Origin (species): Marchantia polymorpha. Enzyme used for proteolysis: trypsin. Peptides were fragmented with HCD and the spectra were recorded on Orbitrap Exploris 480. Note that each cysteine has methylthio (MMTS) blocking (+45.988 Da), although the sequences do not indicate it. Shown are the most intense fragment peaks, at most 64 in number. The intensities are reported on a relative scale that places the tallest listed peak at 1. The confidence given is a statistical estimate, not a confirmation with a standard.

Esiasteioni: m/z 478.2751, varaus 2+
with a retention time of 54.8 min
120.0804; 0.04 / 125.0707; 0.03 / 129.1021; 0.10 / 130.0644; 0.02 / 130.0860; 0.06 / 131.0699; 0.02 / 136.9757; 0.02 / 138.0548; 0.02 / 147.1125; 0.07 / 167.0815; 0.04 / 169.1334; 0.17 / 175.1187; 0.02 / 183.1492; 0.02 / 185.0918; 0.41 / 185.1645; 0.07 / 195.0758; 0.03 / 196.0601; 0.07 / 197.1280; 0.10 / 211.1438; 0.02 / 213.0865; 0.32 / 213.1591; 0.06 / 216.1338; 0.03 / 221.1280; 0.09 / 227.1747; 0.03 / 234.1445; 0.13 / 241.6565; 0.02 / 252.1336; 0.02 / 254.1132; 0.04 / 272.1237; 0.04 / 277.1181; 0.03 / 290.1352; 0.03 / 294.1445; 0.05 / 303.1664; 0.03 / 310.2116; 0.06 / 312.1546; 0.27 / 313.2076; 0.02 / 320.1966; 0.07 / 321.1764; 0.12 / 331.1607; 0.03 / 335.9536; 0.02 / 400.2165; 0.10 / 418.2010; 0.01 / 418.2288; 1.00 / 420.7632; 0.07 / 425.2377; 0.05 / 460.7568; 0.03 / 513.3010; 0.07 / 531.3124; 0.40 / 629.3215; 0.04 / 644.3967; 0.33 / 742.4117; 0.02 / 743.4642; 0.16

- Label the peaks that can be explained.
  147.1125 → y1 +K
234.1445 → y2 +S
321.1764 → y3 +S
418.2288 → y4 +P
531.3124 → y5 +L
644.3967 → y6 +I
743.4642 → y7 +V
420.7632 → y8^2+ +P
213.0865 → b2 +DP
312.1546 → b3 +V
425.2377 → b4 +I
129.1021 → y1-H2O
130.0860 → y1-NH3
216.1338 → y2-H2O
303.1664 → y3-H2O
400.2165 → y4-H2O
513.3010 → y5-H2O
195.0758 → b2-H2O
294.1445 → b3-H2O
185.0918 → a2
169.1334 → internal-PV-CO
183.1492 → internal-LP-CO
185.1645 → internal-VI-CO
197.1280 → internal-PV
211.1438 → internal-LP
213.1591 → internal-VI
227.1747 → internal-IL
254.1132 → internal-PSS-H2O
272.1237 → internal-PSS
310.2116 → internal-PVI

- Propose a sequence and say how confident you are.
  1. DPVILPSSK: 0.99

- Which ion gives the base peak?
  The m/z 418.2288 peak is y4, meaning the last 4 residues (PSSK), charge 1+.

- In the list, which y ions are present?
  y1, y2, y3, y4, y5, y6, y7 and y8.